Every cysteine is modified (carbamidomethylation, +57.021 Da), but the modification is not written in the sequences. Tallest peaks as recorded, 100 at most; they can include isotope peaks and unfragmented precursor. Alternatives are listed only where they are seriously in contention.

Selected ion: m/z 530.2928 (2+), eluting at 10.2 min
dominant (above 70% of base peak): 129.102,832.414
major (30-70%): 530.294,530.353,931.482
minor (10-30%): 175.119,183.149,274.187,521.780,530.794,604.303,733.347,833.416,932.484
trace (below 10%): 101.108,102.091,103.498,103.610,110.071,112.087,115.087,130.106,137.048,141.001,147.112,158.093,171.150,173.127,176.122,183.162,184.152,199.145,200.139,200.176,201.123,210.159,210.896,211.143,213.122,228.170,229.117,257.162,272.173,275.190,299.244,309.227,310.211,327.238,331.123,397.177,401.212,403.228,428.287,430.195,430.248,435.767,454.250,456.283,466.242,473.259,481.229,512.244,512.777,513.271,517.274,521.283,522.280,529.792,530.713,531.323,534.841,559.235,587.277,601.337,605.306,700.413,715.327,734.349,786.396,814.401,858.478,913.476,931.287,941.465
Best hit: KVVESNEVR, confident
PTMs: none; Bonds covered: 8 of 8; Stretches of unproven order: none
Fragment assignments:
101.108	a(1)
112.087	immonium R-NH3
158.093	y(1)-NH3
171.150	int. VV-CO
175.119	y(1)
176.122	y(1) iso1
199.145	int. VV
200.176	a(2)
201.123	int. VE-CO
210.159	b(2)-H2O
211.143	b(2)-NH3
228.170	b(2)
229.117	int. VE
257.162	y(2)-NH3
274.187	y(2)
275.190	y(2) iso1
299.244	a(3)
309.227	b(3)-H2O
310.211	b(3)-NH3
327.238	b(3)
331.123	int. ESN
403.228	y(3)
428.287	a(4)
430.195	int. VESN
456.283	b(4)
466.242	y(8)(2+)
517.274	y(4)
521.283	p-H2O(2+)
521.780	p-NH3(2+)
522.280	p-NH3(2+) iso1
530.294	p(2+)
530.794	p(2+) iso1
587.277	y(5)-NH3
604.303	y(5)
605.306	y(5) iso1
733.347	y(6)
734.349	y(6) iso1
786.396	b(7)
814.401	y(7)-H2O
832.414	y(7)
833.416	y(7) iso1
913.476	y(8)-H2O
931.482	y(8)
932.484	y(8) iso1

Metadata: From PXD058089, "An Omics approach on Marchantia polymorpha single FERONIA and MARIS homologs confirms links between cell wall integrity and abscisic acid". Biological source: Marchantia polymorpha. Sample details: run type: fraction series; material: thallus with rhizoids; pooled conditions: Tak-1, Tak-2, Mpfer-1, Mpmri-1; extract: strong cation exchange fractionation; fraction: SCX fraction 8. Digested with trypsin. Recorded with HCD fragmentation (instrument: Q Exactive Plus).